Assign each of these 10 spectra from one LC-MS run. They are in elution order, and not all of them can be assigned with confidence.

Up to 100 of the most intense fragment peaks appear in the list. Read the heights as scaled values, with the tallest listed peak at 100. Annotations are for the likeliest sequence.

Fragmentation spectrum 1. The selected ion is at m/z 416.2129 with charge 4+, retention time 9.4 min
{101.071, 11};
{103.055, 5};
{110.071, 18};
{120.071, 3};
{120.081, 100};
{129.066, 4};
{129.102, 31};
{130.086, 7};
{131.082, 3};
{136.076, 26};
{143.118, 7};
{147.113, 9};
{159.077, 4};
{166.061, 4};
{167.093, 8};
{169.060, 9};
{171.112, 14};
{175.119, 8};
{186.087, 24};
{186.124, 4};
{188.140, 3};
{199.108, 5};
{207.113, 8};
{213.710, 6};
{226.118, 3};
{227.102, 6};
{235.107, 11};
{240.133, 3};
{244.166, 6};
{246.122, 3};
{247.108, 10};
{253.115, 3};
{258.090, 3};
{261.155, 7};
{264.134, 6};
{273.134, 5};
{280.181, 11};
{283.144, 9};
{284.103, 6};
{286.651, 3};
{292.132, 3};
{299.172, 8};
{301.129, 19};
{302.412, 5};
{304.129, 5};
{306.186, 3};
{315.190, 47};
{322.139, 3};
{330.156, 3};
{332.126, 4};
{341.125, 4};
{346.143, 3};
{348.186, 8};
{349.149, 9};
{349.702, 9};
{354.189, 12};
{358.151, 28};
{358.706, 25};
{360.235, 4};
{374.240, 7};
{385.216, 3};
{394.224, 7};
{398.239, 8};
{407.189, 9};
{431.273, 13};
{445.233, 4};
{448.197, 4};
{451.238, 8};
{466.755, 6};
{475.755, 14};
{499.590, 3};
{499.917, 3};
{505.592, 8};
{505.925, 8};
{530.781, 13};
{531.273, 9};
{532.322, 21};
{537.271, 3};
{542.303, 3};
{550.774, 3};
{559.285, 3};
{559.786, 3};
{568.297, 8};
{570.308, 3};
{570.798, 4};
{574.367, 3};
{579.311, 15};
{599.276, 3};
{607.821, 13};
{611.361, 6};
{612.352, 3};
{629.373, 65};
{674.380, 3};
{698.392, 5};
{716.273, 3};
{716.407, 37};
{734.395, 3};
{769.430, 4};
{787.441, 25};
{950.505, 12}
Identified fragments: none made
Putative peptide: no peptide assigned

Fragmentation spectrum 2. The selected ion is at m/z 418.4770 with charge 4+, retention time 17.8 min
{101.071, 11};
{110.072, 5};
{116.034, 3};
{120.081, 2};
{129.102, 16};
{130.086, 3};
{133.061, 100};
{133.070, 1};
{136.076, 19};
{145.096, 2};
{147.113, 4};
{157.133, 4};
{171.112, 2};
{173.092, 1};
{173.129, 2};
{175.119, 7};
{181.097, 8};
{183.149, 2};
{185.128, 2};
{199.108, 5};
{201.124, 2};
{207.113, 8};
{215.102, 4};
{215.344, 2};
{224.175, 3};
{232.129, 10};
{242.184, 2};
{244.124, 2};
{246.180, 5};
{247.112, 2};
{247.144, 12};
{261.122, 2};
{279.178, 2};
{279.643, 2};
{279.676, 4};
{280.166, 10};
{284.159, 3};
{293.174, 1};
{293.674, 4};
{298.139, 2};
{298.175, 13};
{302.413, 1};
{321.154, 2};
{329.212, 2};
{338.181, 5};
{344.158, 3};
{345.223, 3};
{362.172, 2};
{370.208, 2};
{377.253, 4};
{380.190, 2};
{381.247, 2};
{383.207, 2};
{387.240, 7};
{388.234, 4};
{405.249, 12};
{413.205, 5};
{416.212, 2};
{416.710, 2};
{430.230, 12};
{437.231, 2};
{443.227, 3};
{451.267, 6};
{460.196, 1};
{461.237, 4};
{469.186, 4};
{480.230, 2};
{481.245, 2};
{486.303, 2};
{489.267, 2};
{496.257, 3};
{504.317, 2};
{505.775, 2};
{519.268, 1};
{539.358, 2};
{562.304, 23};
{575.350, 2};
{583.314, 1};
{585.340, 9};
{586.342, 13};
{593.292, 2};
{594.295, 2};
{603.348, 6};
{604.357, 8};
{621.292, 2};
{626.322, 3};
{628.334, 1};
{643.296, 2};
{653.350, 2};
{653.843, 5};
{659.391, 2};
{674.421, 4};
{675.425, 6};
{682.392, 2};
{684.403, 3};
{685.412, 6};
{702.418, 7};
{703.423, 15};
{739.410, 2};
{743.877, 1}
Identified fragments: 147.113 y1; 246.180 y2; 489.267 y4; 626.322 y5; 739.410 y6; 370.208 y6 2+; 247.144 y6 3+; 280.166 y7 3+; 743.877 y12 2+; 496.257 y12 3+; 185.128 b2; 129.102 y1-H2O; 130.086 y1-NH3; 653.350 y11-H2O 2+; 653.843 y11-NH3 2+; 380.190 b6-NH3 2+; 583.314 b10-NH3 2+; 157.133 a2; 101.071 imm Q; 110.072 imm H; 136.076 imm Y
Putative peptide: LAYQDK[Carbamidomethyl]GVLHNEVK - low, 60%; else [Carbamidomethyl]-LAYQDKGVLHNEVK - very low, 10%

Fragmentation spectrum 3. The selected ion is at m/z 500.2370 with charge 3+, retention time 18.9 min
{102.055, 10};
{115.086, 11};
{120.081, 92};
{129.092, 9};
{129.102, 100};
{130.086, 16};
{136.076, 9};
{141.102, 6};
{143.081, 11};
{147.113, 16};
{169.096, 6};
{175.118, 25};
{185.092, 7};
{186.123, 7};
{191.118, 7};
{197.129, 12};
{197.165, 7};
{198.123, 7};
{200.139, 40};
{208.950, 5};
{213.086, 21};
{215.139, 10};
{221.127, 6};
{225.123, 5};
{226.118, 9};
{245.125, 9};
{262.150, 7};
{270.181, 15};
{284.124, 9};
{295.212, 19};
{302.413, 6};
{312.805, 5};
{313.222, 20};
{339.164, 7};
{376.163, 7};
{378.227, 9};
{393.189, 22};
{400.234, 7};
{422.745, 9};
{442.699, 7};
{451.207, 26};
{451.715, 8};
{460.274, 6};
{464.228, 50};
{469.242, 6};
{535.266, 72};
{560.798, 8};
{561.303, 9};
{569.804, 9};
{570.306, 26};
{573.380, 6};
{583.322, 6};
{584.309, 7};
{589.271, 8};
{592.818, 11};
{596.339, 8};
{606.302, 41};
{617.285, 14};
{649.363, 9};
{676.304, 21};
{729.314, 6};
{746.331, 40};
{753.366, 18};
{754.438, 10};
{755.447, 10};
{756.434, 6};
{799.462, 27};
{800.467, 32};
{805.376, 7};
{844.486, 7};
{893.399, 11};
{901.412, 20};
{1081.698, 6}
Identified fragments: 175.118 y1; 262.150 y2; 393.189 y3; 464.228 y4; 535.266 y5; 606.302 y6; 753.366 y7; 617.285 b5; 746.331 b6; 893.399 b7; 245.125 y2-NH3; 376.163 y3-NH3; 589.271 y6-NH3; 102.055 imm E; 120.081 imm F
Putative peptide: TK[Carbamidomethyl]NSEEFAAAMSR - low, 60%; else TKNSE[Carbamidomethyl]EFAAAMSR - very low, 5%

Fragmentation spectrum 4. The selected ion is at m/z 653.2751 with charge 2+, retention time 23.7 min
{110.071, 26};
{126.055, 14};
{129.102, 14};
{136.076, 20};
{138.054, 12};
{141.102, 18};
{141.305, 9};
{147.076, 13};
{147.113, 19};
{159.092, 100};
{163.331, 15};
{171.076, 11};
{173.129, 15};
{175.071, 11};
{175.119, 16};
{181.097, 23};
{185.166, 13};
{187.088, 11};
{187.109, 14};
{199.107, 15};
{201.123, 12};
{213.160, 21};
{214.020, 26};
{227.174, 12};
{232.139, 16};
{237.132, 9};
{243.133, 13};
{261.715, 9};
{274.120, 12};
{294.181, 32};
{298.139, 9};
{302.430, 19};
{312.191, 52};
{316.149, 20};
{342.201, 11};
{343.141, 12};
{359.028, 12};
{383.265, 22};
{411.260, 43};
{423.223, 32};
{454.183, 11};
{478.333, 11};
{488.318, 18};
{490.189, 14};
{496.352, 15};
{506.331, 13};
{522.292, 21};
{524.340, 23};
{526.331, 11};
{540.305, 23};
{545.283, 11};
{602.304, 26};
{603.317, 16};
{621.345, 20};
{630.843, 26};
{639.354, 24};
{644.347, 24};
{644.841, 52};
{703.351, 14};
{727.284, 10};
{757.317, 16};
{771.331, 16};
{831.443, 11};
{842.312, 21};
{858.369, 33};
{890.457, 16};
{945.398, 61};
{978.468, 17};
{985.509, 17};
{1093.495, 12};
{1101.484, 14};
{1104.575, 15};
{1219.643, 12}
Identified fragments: 147.113 y1; 757.317 y6; 858.369 y7; 945.398 y8; 175.071 b2; 129.102 y1-H2O; 343.141 b3-H2O; 147.076 a2; 136.076 imm Y; 159.092 imm W
Putative peptide: SSWSTC[Carbamidomethyl]DATYK - high, 90%
Share of listed intensity explained: 21%; Cleavage: one end was not made by the enzyme

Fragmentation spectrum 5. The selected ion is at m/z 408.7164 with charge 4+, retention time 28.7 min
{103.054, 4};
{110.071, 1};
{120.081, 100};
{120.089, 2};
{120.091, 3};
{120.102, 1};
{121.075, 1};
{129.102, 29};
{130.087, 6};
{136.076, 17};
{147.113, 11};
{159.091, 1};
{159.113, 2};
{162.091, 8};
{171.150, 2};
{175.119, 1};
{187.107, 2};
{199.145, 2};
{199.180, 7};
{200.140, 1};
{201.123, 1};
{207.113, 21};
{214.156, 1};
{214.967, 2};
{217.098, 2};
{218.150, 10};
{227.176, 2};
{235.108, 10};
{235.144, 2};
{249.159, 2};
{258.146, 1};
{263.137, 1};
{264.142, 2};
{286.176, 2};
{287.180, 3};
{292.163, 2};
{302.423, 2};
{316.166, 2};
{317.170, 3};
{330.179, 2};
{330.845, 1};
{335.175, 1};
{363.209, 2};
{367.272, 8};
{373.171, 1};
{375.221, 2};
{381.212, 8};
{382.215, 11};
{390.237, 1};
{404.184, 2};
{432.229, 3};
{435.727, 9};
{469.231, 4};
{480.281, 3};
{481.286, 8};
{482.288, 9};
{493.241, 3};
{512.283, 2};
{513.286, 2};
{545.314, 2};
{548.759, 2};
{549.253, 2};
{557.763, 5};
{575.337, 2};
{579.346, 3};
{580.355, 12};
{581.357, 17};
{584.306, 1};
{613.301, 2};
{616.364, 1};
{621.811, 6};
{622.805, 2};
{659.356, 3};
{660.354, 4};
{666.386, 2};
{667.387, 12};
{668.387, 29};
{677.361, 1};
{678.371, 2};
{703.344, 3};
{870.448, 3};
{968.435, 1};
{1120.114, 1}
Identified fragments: 147.113 y1; 870.448 y6; 435.727 y6 2+; 493.241 y7 2+; 557.763 y8 2+; 621.811 y9 2+; 703.344 y10 2+; 469.231 y10 3+; 227.176 b2; 390.237 b3; 129.102 y1-H2O; 130.087 y1-NH3; 548.759 y8-H2O 2+; 549.253 y8-NH3 2+; 613.301 y9-NH3 2+; 199.180 a2; 373.171 internal KEN[Deamidated]; 120.081 imm F; 136.076 imm Y
Putative peptide: IIYKEN[Deamidated]ERFQYK - very high, 98%
Share of listed intensity explained: 45%

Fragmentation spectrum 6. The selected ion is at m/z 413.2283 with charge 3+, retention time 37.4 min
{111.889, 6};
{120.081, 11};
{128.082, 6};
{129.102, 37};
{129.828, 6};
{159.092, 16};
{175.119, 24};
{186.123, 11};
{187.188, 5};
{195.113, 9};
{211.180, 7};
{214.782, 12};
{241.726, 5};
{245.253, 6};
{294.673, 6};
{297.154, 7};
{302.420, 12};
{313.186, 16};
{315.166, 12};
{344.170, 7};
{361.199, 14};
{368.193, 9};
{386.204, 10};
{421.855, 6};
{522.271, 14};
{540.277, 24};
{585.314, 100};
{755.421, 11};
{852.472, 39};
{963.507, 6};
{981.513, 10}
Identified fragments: 175.119 y1; 361.199 y2; 585.314 y4; 755.421 y6; 852.472 y7; 981.513 y8; 386.204 b4; 540.277 b6; 344.170 y2-NH3; 963.507 y8-H2O; 120.081 b3-H2O 2+; 368.193 b4-H2O; 522.271 b6-H2O; 186.123 internal GK; 297.154 internal GKE-H2O; 315.166 internal GKE; 159.092 imm W
Putative peptide: AGKEPGLQ[Ammonia-loss]IWR - moderate, 70%

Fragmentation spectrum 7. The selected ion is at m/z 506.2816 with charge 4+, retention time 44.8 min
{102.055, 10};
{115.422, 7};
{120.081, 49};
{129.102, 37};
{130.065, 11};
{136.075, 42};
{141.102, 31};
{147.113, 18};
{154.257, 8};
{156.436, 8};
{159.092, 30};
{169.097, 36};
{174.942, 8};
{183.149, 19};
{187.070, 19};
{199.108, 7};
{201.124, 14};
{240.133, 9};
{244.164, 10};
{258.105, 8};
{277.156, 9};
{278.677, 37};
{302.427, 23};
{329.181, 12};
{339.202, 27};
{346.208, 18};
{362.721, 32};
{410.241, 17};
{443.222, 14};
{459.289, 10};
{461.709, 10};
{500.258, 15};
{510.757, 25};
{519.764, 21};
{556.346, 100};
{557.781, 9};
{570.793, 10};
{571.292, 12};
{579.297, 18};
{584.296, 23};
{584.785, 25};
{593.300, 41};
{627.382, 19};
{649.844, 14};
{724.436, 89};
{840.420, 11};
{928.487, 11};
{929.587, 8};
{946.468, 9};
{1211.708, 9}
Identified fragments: 147.113 y1; 346.208 y3; 459.289 y4; 556.346 y5; 278.677 y5 2+; 627.382 y6; 724.436 y7; 362.721 y7 2+; 840.420 b8; 519.764 b10 2+; 593.300 b11 2+; 649.844 b12 2+; 129.102 y1-H2O; 201.124 y2-NH3; 329.181 y3-NH3; 510.757 b10-H2O 2+; 584.296 b11-H2O 2+; 584.785 b11-NH3 2+; 141.102 internal PA-CO; 169.097 internal PA; 199.108 internal PT; 339.202 internal PIQ; 410.241 internal APIQ; 120.081 imm F
Putative peptide: ANAGKPK[Carboxymethyl]DPTFIPAPIQAK - very low, 35%; else ANAGK[Carboxymethyl]PKDPTFIPAPIQAK - very low, 35%

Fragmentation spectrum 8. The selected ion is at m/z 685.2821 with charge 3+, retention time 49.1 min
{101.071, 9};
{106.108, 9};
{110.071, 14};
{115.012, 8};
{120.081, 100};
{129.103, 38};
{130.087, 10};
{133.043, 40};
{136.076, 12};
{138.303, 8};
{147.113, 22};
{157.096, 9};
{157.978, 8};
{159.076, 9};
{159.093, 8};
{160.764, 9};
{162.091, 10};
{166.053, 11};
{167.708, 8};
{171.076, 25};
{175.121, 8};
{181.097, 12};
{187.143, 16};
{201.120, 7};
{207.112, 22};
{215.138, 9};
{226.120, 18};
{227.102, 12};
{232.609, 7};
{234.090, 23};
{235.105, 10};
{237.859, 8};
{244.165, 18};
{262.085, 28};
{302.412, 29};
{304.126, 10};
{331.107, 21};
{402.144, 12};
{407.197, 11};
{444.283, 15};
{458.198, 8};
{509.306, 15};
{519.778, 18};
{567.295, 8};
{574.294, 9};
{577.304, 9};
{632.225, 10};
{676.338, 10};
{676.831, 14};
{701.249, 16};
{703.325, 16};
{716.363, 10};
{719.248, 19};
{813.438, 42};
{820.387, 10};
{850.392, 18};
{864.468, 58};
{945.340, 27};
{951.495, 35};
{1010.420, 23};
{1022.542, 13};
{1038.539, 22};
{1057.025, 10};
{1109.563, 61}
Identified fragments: 147.113 y1; 244.165 y2; 703.325 y6; 850.392 y7; 1010.420 y8; 719.248 b6; 945.340 b8; 129.103 y1-H2O; 130.087 y1-NH3; 157.096 y3-H2O 2+; 120.081 imm F; 133.043 imm C(cam)
Putative peptide: C[Pyro-carbamidomethyl]C[Carbamidomethyl]KAESPEVC[Carbamidomethyl]FNEESPK - moderate, 70%

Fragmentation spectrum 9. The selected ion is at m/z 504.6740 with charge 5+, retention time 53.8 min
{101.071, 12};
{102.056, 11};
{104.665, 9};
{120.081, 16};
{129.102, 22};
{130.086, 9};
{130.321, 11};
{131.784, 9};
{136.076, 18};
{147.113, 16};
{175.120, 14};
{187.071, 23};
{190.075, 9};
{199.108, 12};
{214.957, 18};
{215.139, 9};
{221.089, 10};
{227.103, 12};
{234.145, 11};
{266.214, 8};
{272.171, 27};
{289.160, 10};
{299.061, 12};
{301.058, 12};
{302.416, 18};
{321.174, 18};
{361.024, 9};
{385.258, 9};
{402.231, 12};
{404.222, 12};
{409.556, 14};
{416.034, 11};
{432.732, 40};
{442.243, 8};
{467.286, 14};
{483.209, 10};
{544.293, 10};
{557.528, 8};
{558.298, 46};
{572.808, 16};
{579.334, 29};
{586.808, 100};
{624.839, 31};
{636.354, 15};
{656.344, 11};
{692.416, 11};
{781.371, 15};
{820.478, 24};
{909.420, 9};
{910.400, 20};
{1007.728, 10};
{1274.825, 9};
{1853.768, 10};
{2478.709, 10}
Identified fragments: 175.120 y1; 272.171 y2; 385.258 y3; 579.334 y5; 692.416 y6; 820.478 y7; 467.286 y8 2+; 624.839 y11 2+; 432.732 b6 2+; 321.174 b7 3+; 586.808 b9 2+; 402.231 y7-NH3 2+; 656.344 b11-NH3 2+; 187.071 internal GE; 101.071 imm Q; 102.056 imm E; 136.076 imm Y
Putative peptide: H[Carbamidomethyl]RPRPYPPNVGEEIQIGHIPR - low, 45%; else [Carbamidomethyl]-HRPRPYPPNVGEEIQIGHIPR - very low, 25%

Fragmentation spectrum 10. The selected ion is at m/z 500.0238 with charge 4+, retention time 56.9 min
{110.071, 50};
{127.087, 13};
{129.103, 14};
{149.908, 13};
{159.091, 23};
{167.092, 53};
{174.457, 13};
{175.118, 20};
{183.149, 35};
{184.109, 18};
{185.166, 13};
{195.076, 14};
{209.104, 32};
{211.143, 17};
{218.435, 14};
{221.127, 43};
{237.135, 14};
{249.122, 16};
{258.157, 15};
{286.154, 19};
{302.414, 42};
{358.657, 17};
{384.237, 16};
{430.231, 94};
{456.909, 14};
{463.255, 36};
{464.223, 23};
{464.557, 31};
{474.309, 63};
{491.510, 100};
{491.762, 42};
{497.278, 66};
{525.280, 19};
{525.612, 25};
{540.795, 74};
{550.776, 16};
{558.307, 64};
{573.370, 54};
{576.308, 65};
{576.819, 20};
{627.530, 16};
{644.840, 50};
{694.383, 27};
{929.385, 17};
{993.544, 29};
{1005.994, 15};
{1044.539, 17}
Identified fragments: 175.118 y1; 474.309 y4; 573.370 y5; 384.237 y6 2+; 993.544 y8; 497.278 y8 2+; 540.795 y9 2+; 576.308 y10 2+; 644.840 y11 2+; 430.231 y11 3+; 694.383 y12 2+; 463.255 y12 3+; 525.280 y13 3+; 558.307 y14 3+; 258.157 y2-H2O; 195.076 b2-NH3; 184.109 a2; 183.149 internal PL-CO; 209.104 internal HA; 211.143 internal PL; 237.135 internal VH; 286.154 internal VW; 110.071 imm H; 159.091 imm W; 525.612 y13 3+ isotope
Putative peptide: NPLVWVHASPEH[Carbamidomethyl]VVVTR - moderate, 70%

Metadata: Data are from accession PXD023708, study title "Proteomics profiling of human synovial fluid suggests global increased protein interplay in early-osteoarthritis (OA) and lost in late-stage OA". Source organism: Homo sapiens. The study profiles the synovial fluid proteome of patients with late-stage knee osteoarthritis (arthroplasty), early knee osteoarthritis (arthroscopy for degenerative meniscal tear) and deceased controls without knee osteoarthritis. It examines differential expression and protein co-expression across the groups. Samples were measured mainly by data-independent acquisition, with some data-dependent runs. The proteins underwent trypsin digestion. Acquisition: HCD on Q Exactive HF-X.